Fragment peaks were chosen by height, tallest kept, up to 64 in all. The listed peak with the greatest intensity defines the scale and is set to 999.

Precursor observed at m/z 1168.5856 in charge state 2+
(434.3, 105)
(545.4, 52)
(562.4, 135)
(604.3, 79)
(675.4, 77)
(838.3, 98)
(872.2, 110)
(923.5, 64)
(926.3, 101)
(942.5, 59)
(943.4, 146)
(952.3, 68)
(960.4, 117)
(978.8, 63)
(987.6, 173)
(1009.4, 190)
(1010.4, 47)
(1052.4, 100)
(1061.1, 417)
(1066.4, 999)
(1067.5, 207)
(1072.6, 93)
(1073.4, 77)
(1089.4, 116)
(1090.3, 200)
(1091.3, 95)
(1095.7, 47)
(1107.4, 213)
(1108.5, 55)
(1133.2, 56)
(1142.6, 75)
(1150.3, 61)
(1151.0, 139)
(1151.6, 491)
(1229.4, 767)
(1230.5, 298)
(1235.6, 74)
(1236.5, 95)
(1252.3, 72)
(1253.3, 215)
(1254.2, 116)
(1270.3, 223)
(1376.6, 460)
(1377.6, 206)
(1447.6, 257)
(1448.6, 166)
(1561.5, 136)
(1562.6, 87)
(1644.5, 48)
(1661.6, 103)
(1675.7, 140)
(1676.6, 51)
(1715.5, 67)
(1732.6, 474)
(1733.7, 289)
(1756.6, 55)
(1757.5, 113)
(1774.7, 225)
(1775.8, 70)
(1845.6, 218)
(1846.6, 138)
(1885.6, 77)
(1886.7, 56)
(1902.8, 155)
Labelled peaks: y10 1066.4; y11 1229.4; y16 1732.6; y12 1376.6; y19^2+ 1061.1; y11 isotope 1230.5; y16 isotope 1733.7; y13 1447.6; b16 1774.7; y17 1845.6; b10 1107.4; y10 isotope 1067.5; y12 isotope 1377.6; b10-NH3 1090.3; y9 1009.4; y18^2+ 987.6; y13 isotope 1448.6; b17 1902.8; b9-NH3 943.4; y15 1675.7; y17 isotope 1846.6; y14 1561.5; y5 562.4; b9 960.4; b10-H2O 1089.4; b8-NH3 872.2; y4 434.3; b15 1661.6; y7 or y15^2+ 838.3; b10-NH3 isotope 1091.3; y14 isotope 1562.6; b5 604.3; y6 675.4; b17-NH3 1885.6; b16 isotope 1775.8; y8 952.3; y17^2+ 923.5; b9-H2O 942.5; b17-NH3 isotope 1886.7; b16-H2O 1756.6; b10 isotope 1108.5; y15 isotope 1676.6; b15-NH3 1644.5; y9 isotope 1010.4
Call: SQFQLGNNAFYGGNYIQSVTK (prob. 99%)
PTMs: none
Formula: C105H154N28O33
Bonds covered: 15 of 20
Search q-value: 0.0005
Order not fixed by the main ion series: S1-Q2, N14-Y15, S18-K21

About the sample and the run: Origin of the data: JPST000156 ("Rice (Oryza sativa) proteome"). The sample was sourced from Oryza sativa. Experimental condition: material: undifferentiated cultured cells; extract: tryptic digest; fraction: IEF fraction 5. For digestion, trypsin was used. What were the spectra measured on? LTQ Orbitrap. The fragment scans are low resolution (about ±0.5 m/z).